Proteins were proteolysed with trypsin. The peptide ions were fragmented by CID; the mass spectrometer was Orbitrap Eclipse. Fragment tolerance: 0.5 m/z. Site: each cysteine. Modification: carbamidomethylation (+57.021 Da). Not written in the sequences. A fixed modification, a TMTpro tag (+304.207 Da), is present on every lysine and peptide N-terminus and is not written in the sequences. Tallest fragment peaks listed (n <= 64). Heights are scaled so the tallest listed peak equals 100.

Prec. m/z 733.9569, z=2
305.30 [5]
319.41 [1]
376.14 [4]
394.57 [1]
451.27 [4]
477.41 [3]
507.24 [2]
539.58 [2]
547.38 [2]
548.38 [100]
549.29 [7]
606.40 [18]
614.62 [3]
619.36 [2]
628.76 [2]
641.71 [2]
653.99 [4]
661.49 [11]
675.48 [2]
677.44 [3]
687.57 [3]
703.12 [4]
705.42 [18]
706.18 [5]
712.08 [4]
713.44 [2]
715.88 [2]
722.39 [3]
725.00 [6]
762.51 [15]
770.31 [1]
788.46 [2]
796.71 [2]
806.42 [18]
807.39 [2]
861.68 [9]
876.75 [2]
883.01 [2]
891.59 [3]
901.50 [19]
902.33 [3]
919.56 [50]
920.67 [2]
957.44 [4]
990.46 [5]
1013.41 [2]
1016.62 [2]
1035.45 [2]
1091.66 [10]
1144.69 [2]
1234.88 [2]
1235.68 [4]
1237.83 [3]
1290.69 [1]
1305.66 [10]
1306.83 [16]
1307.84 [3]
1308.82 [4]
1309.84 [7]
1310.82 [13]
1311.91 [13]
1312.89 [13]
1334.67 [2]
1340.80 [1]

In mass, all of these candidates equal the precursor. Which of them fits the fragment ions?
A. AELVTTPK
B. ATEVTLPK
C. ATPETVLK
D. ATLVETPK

It is B, ATEVTLPK.

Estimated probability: 0.99
Peak labels: 451.27 (y1), 548.38 (y2), 661.49 (y3), 762.51 (y4), 861.68 (y5), 1091.66 (y7), 376.14 (b1), 477.41 (b2), 606.40 (b3), 705.42 (b4), 806.42 (b5), 919.56 (b6), 1016.62 (b7), 788.46 (b5-H2O), 901.50 (b6-H2O), 677.44 (a4), 891.59 (a6), 725.00 (parent-H2O²⁺), 549.29 (y2 13C), 807.39 (b5 13C), 902.33 (b6-H2O 13C), 920.67 (b6 13C)